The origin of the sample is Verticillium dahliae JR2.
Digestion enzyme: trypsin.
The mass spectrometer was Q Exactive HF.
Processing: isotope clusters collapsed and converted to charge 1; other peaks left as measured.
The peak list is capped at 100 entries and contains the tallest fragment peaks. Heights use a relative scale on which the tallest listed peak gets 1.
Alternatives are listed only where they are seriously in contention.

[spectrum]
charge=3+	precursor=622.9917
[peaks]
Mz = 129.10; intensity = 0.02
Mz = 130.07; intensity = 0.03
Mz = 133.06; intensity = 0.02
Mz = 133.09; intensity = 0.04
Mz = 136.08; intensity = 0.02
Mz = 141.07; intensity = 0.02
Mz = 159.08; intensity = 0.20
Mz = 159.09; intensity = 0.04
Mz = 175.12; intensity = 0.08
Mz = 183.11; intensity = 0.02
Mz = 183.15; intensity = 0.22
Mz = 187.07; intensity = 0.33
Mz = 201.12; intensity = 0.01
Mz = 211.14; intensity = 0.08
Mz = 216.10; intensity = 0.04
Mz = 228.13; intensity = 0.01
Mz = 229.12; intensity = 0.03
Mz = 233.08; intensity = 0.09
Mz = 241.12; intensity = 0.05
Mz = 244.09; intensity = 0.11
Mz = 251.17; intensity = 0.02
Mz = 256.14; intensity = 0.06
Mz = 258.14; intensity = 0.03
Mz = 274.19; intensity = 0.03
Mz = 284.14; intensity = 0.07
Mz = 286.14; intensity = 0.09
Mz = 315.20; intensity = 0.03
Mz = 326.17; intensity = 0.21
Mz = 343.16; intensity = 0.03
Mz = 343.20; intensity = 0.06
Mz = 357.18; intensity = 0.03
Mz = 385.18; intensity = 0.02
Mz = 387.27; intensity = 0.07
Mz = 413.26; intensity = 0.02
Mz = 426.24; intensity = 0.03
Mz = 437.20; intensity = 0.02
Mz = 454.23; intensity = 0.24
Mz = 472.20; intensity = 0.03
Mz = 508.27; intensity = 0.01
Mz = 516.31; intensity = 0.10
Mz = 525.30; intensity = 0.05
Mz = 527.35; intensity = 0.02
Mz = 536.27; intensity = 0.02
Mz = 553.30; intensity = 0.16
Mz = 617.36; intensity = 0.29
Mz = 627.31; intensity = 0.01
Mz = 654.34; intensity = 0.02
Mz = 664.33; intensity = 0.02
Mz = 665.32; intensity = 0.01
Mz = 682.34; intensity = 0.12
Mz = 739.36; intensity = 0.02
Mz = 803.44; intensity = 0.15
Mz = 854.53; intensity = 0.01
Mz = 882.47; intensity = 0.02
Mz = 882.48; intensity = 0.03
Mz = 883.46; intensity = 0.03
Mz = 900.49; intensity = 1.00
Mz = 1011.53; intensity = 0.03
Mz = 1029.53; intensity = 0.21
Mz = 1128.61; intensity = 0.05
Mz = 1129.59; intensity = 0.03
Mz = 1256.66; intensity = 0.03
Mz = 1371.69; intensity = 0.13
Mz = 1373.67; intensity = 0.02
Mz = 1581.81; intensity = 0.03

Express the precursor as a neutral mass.
From (m/z − 1.00728) × 3 we get 1865.953 Da.

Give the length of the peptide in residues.
Residue count: 16.

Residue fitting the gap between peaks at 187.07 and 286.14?
With a residue mass of 99.07, valine (V) matches the gap of 99.07.

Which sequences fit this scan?
DAVPIDQVEPWTEIVR
Chance of being right: 0.99

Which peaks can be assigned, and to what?
900.49: y7 | 187.07: b2 | 617.36: y5 | 454.23: int(PIDQ) | 183.15: int(PI-CO) | 1029.53: y8 | 326.17: int(PID) | 159.08: a2 | 553.30: int(PIDQV) | 803.44: y6 | 1371.69: y11 | 682.34: int(PIDQVE) | 244.09: int(DQ) | 516.31: y4 | 286.14: b3 | 211.14: int(PI) | 175.12: y1 | 284.14: int(PW) | 387.27: y3 | 256.14: int(PW-CO) | 1128.61: y9 | 159.09: Imm-W | 216.10: int(DQ-CO) | 357.18: int(IDQ) | 274.19: y2 | 1256.66: y10 | 258.14: a3 | 882.48: y7-H2O | 229.12: int(ID) | 1011.53: y8-H2O | 472.20: int(DQVE) | 883.46: y7-NH3 | 1581.81: y13 | 739.36: b7 | 201.12: int(ID-CO) | 228.13: int(QV) | 627.31: int(PWTEI)

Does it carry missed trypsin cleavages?
Zero.

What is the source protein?
Glutamate synthase [NADH] (VDGE_06784, A0A444S7W0), residues 918 to 933 (not unique: other genes encoding it, 1).

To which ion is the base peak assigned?
Identity of m/z 900.49: y7 - the last 7 residues (PWTEIVR), charge 1+.